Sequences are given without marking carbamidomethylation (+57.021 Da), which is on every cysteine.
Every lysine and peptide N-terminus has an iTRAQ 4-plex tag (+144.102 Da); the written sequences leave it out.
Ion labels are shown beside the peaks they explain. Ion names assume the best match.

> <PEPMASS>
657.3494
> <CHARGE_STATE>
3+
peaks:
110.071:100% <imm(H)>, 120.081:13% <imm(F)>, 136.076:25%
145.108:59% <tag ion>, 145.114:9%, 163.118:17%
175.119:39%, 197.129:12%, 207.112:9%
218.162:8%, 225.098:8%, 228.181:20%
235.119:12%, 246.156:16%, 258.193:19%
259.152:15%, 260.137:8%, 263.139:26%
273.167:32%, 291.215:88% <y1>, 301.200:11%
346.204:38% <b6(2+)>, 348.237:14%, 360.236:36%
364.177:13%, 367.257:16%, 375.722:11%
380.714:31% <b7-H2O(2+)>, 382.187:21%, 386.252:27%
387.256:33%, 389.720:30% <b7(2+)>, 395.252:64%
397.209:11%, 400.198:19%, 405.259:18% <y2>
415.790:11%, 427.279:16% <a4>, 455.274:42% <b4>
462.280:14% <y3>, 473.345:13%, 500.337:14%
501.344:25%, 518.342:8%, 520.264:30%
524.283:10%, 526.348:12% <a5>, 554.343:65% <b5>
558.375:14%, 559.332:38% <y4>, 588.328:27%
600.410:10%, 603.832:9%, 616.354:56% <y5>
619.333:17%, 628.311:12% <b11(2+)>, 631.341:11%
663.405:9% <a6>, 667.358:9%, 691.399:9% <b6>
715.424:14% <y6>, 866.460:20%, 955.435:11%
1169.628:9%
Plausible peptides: {"PGGVVHSFSQDVGPGNK": "confident"}
Modifications: only the fixed ones
Elemental formula: C81[13C]6H136N24[15N]2O26
Calculated mass: 1969.0261 Da
Precursor mass error: +0.1 ppm
Explained intensity: 45%
Organism: Mus musculus
Measured neutral mass: 1969.026 Da

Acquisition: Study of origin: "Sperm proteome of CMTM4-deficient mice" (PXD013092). The analysed material came from Mus musculus. The digesting enzyme was trypsin. Instrument of acquisition: Q Exactive.